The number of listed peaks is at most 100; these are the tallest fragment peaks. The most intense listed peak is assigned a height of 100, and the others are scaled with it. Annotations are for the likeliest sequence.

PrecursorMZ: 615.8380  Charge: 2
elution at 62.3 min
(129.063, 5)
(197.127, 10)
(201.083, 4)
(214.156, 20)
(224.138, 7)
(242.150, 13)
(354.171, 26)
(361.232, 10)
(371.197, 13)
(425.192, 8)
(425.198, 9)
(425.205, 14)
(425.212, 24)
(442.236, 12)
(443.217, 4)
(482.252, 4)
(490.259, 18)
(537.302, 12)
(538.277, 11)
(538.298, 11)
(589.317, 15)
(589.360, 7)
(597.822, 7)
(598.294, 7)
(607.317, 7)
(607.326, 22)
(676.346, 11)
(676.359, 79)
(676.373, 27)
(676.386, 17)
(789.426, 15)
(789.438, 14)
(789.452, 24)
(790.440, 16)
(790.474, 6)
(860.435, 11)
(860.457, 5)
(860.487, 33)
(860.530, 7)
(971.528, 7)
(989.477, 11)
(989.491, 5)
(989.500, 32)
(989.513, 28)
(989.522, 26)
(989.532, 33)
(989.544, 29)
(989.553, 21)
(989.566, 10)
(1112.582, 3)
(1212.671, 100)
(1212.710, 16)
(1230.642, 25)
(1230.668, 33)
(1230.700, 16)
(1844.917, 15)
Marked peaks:
y4 490.259
y6 676.359
y7 789.452
y8 860.487
y9 989.522
b2 242.150
b3 371.197
b4 442.236
y9-H2O 971.528
b2-H2O 224.138
b3-NH3 354.171
b4-NH3 425.205
b5-H2O 537.302
b5-NH3 538.277
a2 214.156
parent-NH3++ 607.326
parent 1230.668
Candidate: QIEAISVESVR, 0.99
Molecular formula: C52H91N15O19 | Monoisotopic mass: 1229.6616 Da | Error: -0.1 ppm | Explained intensity: 38% | Cleavages seen: 5 of 10 | Taxon: Fasciola hepatica

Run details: Organism(s): Fasciola hepatica. The sample: material: extracellular vesicles from excretory-secretory products; time: adult stage, 5 h culture; extract: gravity flow dialysis isolation. Enzyme: trypsin.